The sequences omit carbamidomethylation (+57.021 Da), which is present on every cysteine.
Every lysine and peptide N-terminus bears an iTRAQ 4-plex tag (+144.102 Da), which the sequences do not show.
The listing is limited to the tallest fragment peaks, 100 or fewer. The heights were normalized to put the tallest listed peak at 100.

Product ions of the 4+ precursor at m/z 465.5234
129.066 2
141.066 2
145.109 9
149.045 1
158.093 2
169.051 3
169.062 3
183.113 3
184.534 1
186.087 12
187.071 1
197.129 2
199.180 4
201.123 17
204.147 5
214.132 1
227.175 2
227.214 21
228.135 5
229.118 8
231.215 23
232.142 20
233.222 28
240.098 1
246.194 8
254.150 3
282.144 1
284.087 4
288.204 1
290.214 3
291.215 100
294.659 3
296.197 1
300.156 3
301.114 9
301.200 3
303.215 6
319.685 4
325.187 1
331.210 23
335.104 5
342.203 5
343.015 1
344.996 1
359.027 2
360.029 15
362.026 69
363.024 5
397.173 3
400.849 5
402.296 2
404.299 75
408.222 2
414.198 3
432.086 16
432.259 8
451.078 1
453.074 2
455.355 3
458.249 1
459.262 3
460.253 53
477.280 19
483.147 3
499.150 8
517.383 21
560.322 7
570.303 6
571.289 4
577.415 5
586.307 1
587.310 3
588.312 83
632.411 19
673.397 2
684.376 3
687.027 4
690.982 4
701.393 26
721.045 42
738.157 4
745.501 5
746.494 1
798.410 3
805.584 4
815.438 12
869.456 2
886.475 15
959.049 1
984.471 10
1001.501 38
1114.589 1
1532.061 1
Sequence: SVEQLNADLLDLLK, probability 99%
Chemical formula: C77[13C]6H143N19[15N]2O26; Precursor error: -0.5 ppm; Matched intensity: 63%; From protein: Large ribosomal subunit protein uL29 (rpmC, Q5F5T5); Protein positions: 10-23; Taxon: Neisseria gonorrhoeae; Order not shown by the fragments: none
Fragment matches: 145.109 = tag ion, 158.093 = NA-CO internal, 186.087 = NA internal, 187.071 = AD internal, 199.180 = LL-CO internal, 201.123 = VE-CO internal, 204.147 = a1, 227.175 = LL internal, 228.135 = LN internal, 229.118 = VE internal, 232.142 = b1, 291.215 = y1, 300.156 = ADL internal, 301.114 = NAD internal, 303.215 = a2, 331.210 = b2, 342.203 = DLL internal, 404.299 = y2, 414.198 = LNAD internal, 432.259 = a3, 460.253 = b3, 517.383 = y3, 570.303 = b4-H2O, 571.289 = b4-NH3, 588.312 = b4, 632.411 = y4, 673.397 = a5, 684.376 = b5-NH3, 701.393 = b5, 745.501 = y5, 798.410 = b6-NH3, 815.438 = b6, 869.456 = b7-NH3, 886.475 = b7, 984.471 = b8-NH3, 1001.501 = b8, 1114.589 = b9

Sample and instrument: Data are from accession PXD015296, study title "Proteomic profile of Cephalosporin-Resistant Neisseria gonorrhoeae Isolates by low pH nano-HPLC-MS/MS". Derived from Neisseria gonorrhoeae. Experimental condition: material: cells; medium: GC agar; time: 20 h growth; extract: whole-cell lysate, tryptic peptides; itraq channels: reference strain ATCC 49226 (114) and three cephalosporin-resistant clinical isolates (115, 116, 117). Digest: trypsin. Acquisition was done on Q Exactive.